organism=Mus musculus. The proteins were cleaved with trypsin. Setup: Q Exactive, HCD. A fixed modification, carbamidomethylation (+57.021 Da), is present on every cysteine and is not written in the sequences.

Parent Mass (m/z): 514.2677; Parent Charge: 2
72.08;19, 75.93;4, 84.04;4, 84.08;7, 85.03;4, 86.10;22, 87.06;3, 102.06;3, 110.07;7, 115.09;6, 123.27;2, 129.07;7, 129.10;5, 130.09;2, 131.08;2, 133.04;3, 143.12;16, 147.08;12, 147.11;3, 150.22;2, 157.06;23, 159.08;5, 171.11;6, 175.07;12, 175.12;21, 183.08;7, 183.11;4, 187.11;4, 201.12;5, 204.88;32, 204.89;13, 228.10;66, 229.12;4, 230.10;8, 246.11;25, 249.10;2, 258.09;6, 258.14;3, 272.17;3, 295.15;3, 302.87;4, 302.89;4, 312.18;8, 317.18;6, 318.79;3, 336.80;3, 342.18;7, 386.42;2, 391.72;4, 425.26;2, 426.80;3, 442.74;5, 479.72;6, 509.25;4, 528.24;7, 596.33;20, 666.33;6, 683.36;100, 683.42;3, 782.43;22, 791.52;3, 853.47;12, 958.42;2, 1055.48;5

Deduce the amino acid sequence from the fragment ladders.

Converting the precursor at m/z 514.2677 (2+) to neutral mass gives 1026.521 Da.

y ladder, starting at 19.018 for water plus a proton, read from the C-terminus:
y1 175.12: +156.10 = R
y2 312.18: +137.06 = H
y3 425.26: +113.08 = L/I
y5 596.33: +171.07 = a gap that could be G + N
y6 683.36: +87.03 = S
y7 782.43: +99.07 = V
y8 853.47: +71.04 = A
From the last y ion to the whole peptide (MH+): 174.06 = a mass that would fit S + S

b series from the N-terminal end, starting value H+ (1.007):
b2 175.07: +174.06 = a mass that would fit S + S
b3 246.11: +71.04 = A

These steps get as far as [174.06 Da]AVS[171.07 Da]LHR, leaving the gaps open. L stands for leucine or isoleucine, which have the same mass.

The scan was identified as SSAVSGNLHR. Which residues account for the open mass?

SS accounts for the 174.06 gap (calc. 174.064).
GN accounts for the 171.07 gap (calc. 171.064).
Total: 1026.521 Da calculated, 1026.521 Da from the precursor.

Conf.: 0.99
Identified fragments:
immonium V	72.08
immonium L/I	86.10
immonium N	87.06
immonium H	110.07
int. SA-CO	131.08
int. AV-CO	143.12
a2	147.08
b2-H2O	157.06
int. SA	159.08
int. AV	171.11
b2	175.07
y1	175.12
int. VS	187.11
b3-H2O	228.10
b3	246.11
int. SAV	258.14
y2-NH3	295.15
y2	312.18
y6(2+)	342.18
y7(2+)	391.72
y3	425.26
y5	596.33
y6-NH3	666.33
y6	683.36
y7	782.43
y8	853.47